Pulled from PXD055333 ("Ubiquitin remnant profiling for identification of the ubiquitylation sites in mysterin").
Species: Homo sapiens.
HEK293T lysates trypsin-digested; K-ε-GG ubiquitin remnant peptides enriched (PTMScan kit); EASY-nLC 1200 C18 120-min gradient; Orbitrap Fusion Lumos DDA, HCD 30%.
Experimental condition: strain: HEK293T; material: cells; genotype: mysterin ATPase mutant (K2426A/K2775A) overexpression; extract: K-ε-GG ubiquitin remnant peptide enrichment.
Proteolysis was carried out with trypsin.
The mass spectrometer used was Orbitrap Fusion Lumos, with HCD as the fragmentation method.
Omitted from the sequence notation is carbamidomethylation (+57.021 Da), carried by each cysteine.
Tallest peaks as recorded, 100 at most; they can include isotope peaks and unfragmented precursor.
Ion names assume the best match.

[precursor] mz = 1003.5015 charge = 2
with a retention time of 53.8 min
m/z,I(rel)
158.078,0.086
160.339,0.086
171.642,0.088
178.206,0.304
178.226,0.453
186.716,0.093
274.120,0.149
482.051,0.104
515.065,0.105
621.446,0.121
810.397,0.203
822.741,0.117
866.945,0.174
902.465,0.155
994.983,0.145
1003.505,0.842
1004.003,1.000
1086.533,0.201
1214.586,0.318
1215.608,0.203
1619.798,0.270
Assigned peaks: y9 (1086.533) | y10 (1214.586) | y12 (1619.798) | y12²⁺ (810.397) | y13²⁺ (866.945) | y14²⁺ (902.465) | b3 (274.120) | p-NH3²⁺ (994.983) | p²⁺ (1003.505) | p²⁺ iso1 (1004.003)
Candidates, best first:
1. AMAIYK[+114.0429]QSQHMTEVVR [90%]
Error: +0.5 ppm | Backbone bonds with an ion: 5 of 15 | Protein's organism: Homo sapiens | Order not shown by the fragments: A1-M2, Y5-K6, S8-R16